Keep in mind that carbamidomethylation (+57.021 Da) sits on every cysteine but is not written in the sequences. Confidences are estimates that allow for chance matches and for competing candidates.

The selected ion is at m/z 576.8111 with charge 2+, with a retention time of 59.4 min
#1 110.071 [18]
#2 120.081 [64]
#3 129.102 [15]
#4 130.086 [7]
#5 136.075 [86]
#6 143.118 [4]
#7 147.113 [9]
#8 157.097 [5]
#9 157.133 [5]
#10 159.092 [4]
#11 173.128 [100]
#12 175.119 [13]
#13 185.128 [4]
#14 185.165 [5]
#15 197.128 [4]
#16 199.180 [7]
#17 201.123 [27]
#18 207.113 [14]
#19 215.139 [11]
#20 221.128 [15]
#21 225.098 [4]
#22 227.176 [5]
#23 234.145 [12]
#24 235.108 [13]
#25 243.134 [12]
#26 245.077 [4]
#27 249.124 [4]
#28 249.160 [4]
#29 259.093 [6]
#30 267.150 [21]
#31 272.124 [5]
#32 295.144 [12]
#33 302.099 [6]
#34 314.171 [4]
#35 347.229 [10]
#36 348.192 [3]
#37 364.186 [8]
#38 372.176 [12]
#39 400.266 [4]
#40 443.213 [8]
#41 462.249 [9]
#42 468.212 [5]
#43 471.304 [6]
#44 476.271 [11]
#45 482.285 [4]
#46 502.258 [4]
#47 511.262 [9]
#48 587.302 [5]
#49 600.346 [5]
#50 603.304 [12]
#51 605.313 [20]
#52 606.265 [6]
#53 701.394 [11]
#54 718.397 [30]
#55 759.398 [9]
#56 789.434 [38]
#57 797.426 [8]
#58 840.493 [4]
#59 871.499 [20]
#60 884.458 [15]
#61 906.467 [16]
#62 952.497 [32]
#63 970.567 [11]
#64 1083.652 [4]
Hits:
- SLYAIEELSK, probability 0.99
Monoisotopic mass: 1151.6074 Da
Error: +0.2 ppm
Share of listed intensity explained: 58%
Backbone bonds with an ion: 8 of 9
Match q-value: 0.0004
Order taken from the database: S1-L2
Annotated peaks: 129.102 y1-H2O, 130.086 y1-NH3, 136.075 Y immonium, 147.113 y1, 157.133 internal AI-CO, 173.128 a2, 185.128 internal AI, 201.123 b2, 207.113 internal YA-CO, 215.139 internal IE-CO, 234.145 y2, 235.108 internal YA, 243.134 internal IE, 259.093 internal EE, 314.171 internal AIE, 347.229 y3, 348.192 internal LYA, 364.186 b3, 372.176 internal IEE, 443.213 internal AIEE, 476.271 y4, 587.302 y5-H2O, 605.313 y5, 718.397 y6, 789.434 y7, 952.497 y8
Apparently also in the isolation window: VGDEIEIVGLTEAPRK (3+), giving 157.097 b2, 272.124 b3, 400.266 y3, 471.304 y4, 600.346 y5, 701.394 y6, 871.499 y8, 970.567 y9, 1083.652 y10

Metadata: Proteolysis: trypsin. Acquisition: HCD on Orbitrap Exploris 480.